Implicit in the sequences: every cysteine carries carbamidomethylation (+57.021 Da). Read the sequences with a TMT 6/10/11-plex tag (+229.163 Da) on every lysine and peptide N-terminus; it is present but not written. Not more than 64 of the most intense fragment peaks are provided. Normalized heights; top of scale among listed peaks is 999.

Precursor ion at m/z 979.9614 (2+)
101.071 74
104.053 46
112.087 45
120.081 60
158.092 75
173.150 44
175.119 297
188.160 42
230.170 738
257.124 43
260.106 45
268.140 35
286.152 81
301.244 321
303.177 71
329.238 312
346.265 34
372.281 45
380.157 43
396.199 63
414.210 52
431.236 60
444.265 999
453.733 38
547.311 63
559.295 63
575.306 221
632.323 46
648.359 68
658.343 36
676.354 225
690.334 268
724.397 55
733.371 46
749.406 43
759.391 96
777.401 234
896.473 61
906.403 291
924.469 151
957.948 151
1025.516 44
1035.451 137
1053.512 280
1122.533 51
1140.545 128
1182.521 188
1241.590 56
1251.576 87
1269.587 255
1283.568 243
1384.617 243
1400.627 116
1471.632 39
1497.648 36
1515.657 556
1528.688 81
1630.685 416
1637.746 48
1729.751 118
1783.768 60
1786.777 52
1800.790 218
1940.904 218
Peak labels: {"y1": 175.12, "y2": 303.18, "y3": 431.24, "y4": 559.30, "y5": 690.33, "y7": 906.40, "y8": 1035.45, "y9": 1182.52, "y10": 1283.57, "y11": 1384.62, "y12": 1515.66, "y13": 1630.69, "b1": 329.24, "b2": 444.27, "b3": 575.31, "b4": 676.35, "b5": 777.40, "b6": 924.47, "b7": 1053.51, "b8": 1140.55, "b9": 1269.59, "b10": 1400.63, "b11": 1528.69, "y1-NH3": 158.09, "y2-NH3": 286.15, "y3-NH3": 414.21, "y12-H2O": 1497.65, "b4-H2O": 658.34, "b5-H2O": 759.39, "b8-H2O": 1122.53, "b9-H2O": 1251.58, "a1": 301.24, "a3": 547.31, "a4": 648.36, "a5": 749.41, "a6": 896.47, "a7": 1025.52, "a9": 1241.59, "internal-QQ": 257.12, "internal-MQ": 260.11, "immonium Q": 101.07, "immonium M": 104.05, "immonium R-NH3": 112.09, "immonium F": 120.08, "whole tag": 230.17}
Ranked matches:
  VDMTTFESEMQQQR	0.99
Molecular formula: C78[13C]4H132N21[15N]O29S2
Mass error: +0.3 ppm
Explained intensity: 85%
Bond coverage: 13 of 13
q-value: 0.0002
Organism: Staphylococcus aureus
Order not shown by the fragments: none

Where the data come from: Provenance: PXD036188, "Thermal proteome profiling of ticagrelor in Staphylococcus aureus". The sample was obtained from Staphylococcus aureus. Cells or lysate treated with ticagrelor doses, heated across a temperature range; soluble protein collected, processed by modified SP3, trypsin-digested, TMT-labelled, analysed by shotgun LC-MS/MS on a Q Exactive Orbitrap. Sample conditions: tmt mix: ticagrelor doses and temperatures (2D thermal proteome profiling). The digestion used trypsin. Mass spectrometer: Q Exactive.